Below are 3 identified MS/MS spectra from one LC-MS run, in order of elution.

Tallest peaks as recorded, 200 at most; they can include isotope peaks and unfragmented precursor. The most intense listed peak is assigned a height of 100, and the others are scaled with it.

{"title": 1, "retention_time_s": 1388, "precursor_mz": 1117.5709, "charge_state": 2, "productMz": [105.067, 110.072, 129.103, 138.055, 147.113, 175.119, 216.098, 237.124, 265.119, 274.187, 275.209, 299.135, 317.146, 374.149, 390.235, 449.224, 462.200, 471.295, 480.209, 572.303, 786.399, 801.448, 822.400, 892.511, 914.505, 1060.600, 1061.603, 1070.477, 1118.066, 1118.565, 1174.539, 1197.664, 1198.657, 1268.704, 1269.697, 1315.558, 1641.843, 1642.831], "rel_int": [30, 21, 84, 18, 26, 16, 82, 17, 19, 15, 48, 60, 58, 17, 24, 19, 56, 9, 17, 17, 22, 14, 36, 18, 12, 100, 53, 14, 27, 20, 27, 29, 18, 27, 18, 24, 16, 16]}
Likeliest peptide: SQTYIC[+57.0215]NVAHPASSTKVDKK
ID confidence: 0.99
Mods: carbamidomethylation on C6
Intensity explained: 75%
Precursor neutral mass: 2233.127 Da
Assignments: 147.113 (y1), 275.209 (y2), 390.235 (y3), 892.511 (y8), 1060.600 (y10), 1197.664 (y11), 1268.704 (y12), 1641.843 (y15), 216.098 (b2), 317.146 (b3), 480.209 (b4), 1174.539 (b10), 129.103 (y1-H2O), 471.295 (y4-H2O), 299.135 (b3-H2O), 462.200 (b4-H2O), 237.124 (internal-TY-CO), 265.119 (internal-TY), 374.149 (internal-C[+57.0215]NV), 572.303 (internal-PASSTK), 110.072 (imm(H)), 1061.603 (y10 isotope), 1198.657 (y11 isotope), 1269.697 (y12 isotope)

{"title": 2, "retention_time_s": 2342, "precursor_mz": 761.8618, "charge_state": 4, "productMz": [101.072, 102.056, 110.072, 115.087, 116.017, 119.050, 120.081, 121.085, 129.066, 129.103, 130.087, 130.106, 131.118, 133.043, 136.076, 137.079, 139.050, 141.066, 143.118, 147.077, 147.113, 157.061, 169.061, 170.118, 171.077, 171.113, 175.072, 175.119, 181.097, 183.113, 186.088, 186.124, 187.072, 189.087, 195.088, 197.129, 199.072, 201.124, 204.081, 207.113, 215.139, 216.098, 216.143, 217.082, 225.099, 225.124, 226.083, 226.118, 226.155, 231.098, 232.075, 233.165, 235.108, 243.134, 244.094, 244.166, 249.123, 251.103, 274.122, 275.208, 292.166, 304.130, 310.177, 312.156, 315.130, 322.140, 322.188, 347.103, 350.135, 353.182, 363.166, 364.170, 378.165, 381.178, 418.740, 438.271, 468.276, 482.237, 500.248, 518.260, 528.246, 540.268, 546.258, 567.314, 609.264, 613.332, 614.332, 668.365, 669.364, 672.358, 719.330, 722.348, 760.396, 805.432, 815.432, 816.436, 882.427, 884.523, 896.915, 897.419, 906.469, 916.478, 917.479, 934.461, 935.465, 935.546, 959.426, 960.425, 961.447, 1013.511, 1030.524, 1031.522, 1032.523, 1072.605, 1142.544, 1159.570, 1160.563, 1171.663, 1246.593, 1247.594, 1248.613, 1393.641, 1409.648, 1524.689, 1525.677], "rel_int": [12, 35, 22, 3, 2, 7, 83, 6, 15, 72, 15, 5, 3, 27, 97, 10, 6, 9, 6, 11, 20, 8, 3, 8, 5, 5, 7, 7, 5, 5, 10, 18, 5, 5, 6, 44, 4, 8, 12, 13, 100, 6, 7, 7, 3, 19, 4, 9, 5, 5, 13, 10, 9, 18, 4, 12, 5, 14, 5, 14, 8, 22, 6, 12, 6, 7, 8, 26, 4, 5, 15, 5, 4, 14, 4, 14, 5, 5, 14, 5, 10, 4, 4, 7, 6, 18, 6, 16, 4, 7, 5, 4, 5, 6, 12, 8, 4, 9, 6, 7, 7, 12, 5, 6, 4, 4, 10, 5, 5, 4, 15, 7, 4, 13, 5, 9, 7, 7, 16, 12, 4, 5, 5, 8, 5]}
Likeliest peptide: ELSSFIGKGQELC[+57.0215]ADYSENTFTEYKK
ID confidence: 0.99
Mods: carbamidomethylation on C13
Intensity explained: 70%
From protein: Vitamin D-binding protein (GC, F6T0P6)
Position in protein: 409-434
Precursor neutral mass: 3043.418 Da
Assignments: 147.113 (y1), 275.208 (y2), 438.271 (y3), 567.314 (y4), 668.365 (y5), 815.432 (y6), 916.478 (y7), 1030.524 (y8), 1159.570 (y9), 1246.593 (y10), 1524.689 (y12), 243.134 (b2), 129.103 (y1-H2O), 130.087 (y1-NH3), 1142.544 (y9-NH3), 225.124 (b2-H2O), 312.156 (b3-H2O), 546.258 (b5-H2O), 102.056 (a1), 215.139 (a2), 143.118 (internal-IG-CO), 147.077 (internal-SS-CO), 157.061 (internal-SS-H2O), 171.113 (internal-IG), 175.072 (internal-SS), 183.113 (internal-LS-H2O), 186.088 (internal-GQ), 186.124 (internal-GK), 187.072 (internal-AD), 189.087 (internal-SE-CO), 199.072 (internal-SE-H2O), 201.124 (internal-LS), 204.081 (internal-C[+57.0215]A-CO), 207.113 (internal-SF-CO), 216.098 (internal-NT), 217.082 (internal-SE), 226.083 (internal-EN-H2O), 231.098 (internal-TE), 232.075 (internal-C[+57.0215]A), 235.108 (internal-SF), 244.094 (internal-EN), 249.123 (internal-TF), 251.103 (internal-YS), 274.122 (internal-LC[+57.0215]), 292.166 (internal-YK), 304.130 (internal-SSF-H2O), 315.130 (internal-GQE), 322.140 (internal-SSF), 347.103 (internal-C[+57.0215]AD), 350.135 (internal-ADY), 363.166 (internal-NTF), 378.165 (internal-FTE), 101.072 (imm(Q)), 120.081 (imm(F)), 133.043 (imm(C(cam))), 136.076 (imm(Y)), 121.085 (imm(F) isotope), 130.106 (y1-H2O isotope), 137.079 (imm(Y) isotope), 216.143 (a2 isotope), 364.170 (internal-NTF isotope), 669.364 (y5 isotope), 816.436 (y6 isotope), 917.479 (y7 isotope), 1031.522 (y8 isotope), 1032.523 (y8 2nd isotope), 1160.563 (y9 isotope), 1247.594 (y10 isotope)

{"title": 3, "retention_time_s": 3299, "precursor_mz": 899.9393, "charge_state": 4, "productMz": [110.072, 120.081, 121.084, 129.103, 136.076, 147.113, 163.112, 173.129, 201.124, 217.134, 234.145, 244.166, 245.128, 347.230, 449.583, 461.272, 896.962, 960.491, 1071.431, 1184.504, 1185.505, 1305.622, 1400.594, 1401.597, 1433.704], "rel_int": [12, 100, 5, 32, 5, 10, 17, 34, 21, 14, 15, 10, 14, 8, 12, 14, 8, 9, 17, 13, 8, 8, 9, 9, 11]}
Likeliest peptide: TVMWDHGDELFSLFGAPFLKEGASEEEINLSK
ID confidence: 0.90
Mods: none
Intensity explained: 85%
From protein: Carboxylic ester hydrolase (LOC100050685, A0A9L0SFT5)
Position in protein: 449-480
Precursor neutral mass: 3595.728 Da
Assignments: 147.113 (y1), 234.145 (y2), 347.230 (y3), 461.272 (y4), 1305.622 (y12), 1433.704 (y13), 201.124 (b2), 1071.431 (b9), 1184.504 (b10), 129.103 (y1-H2O), 1400.594 (b12-H2O), 173.129 (a2), 217.134 (internal-PF-CO), 245.128 (internal-PF), 110.072 (imm(H)), 120.081 (imm(F)), 121.084 (imm(F) isotope), 1185.505 (b10 isotope), 1401.597 (b12-H2O isotope)

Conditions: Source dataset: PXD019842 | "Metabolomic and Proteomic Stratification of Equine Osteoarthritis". The analysed material came from Equus caballus. Conditions of this sample: material: synovial fluid; extract: native (no depletion). Protein cleavage by trypsin. MS instrument: Q Exactive.